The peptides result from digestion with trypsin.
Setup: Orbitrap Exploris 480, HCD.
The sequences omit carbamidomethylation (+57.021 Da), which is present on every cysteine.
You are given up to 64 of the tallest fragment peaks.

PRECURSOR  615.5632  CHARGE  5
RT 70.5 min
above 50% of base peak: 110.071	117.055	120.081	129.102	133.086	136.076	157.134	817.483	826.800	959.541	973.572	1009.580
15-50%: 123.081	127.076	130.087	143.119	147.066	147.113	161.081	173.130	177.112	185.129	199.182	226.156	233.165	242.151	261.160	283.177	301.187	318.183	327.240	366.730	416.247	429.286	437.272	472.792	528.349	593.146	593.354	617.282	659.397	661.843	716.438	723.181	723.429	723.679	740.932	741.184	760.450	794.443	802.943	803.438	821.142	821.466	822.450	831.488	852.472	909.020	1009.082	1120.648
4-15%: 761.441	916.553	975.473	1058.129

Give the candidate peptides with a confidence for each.
LAGLLKPGGHLVTLVTLRFQHYMVGPKK (prob. 0.99)

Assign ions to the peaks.
ion	m/z
y1	147.11
y4	429.29
y5	528.35
y6	659.40
y7	822.45
y13²⁺	802.94
y14²⁺	852.47
y15²⁺	909.02
y16²⁺	959.54
y17²⁺	1009.08
y21³⁺	794.44
y22³⁺	826.80
b2	185.13
b3	242.15
b10²⁺	472.79
b20²⁺	1058.13
y1-H2O	129.10
y1-NH3	130.09
a2	157.13
internal KPG	283.18
imm(H)	110.07
imm(F)	120.08
imm(Y)	136.08
y13²⁺ 13C	803.44
y17²⁺ 13C	1009.58